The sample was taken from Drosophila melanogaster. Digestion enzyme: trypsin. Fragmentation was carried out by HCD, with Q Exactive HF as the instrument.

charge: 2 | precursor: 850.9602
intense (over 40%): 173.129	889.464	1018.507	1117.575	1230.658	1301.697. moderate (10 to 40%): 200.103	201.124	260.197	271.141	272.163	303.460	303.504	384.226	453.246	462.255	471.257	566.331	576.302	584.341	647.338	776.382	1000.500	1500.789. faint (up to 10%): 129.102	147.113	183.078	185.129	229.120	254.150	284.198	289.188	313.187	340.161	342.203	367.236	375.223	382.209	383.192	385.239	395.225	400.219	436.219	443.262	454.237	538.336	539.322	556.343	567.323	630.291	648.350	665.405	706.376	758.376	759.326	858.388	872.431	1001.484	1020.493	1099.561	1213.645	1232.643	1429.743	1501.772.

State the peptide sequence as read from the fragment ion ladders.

Precursor (2+) at m/z 850.9602: neutral mass 1699.906 Da.

Stepping through the y ions from the C-terminus, beginning from water plus a proton (19.018):
y1 147.113: +128.095 = K
y2 260.197: +113.084 = L/I
y3 375.223: +115.026 = D
y4 462.255: +87.032 = S
y5 576.302: +114.047 = N
y6 647.338: +71.036 = A
y7 776.382: +129.044 = E
y8 889.464: +113.082 = L/I
y9 1018.507: +129.043 = E
y10 1117.575: +99.068 = V
y11 1230.658: +113.083 = L/I
y12 1301.697: +71.039 = A
y13 1429.743: +128.046 = Q
y14 1500.789: +71.046 = A
From the final y ion to the full peptide (MH+): 200.12 = possibly L/I + S, or T + V

b-ion series, N-terminus onward, starting at 1.007 (a proton):
b2 201.124: +200.117 = possibly L/I + S, or T + V
b3 272.163: +71.039 = A
b4 400.219: +128.056 = Q
b5 471.257: +71.038 = A
b6 584.341: +113.084 = L/I

Putting the steps together: (200.117 Da)AQALVELEANSDLK. This is not a full sequence. Any L could be I.

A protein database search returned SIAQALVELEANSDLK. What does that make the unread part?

200.117 Da is SI, whose residues add up to 200.116.
Peptide mass: 1699.899 Da (calculated).

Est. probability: 99%
Annotated peaks:
1117.575,y10
1018.507,y9
1230.658,y11
1301.697,y12
889.464,y8
173.129,a2
776.382,y7
647.338,y6
201.124,b2
453.246,b5-H2O
471.257,b5
200.103,AQ internal
271.141,AQA internal
576.302,y5
1000.500,y9-H2O
272.163,b3
566.331,b6-H2O
384.226,IAQA internal
584.341,b6
1500.789,y14
462.255,y4
260.197,y2
400.219,b4
313.187,IAQ internal
382.209,b4-H2O
1429.743,y13
254.150,b3-H2O
443.262,a5
147.113,y1
185.129,IA internal
706.376,y13-H2O 2+
383.192,b4-NH3
375.223,y3
758.376,y7-H2O
556.343,a6
665.405,b7-H2O
284.198,ALV internal
229.120,VE internal
1001.484,y9-NH3
1213.645,y11-NH3
342.203,LVE internal
872.431,y8-NH3
1099.561,y10-H2O
129.102,y1-H2O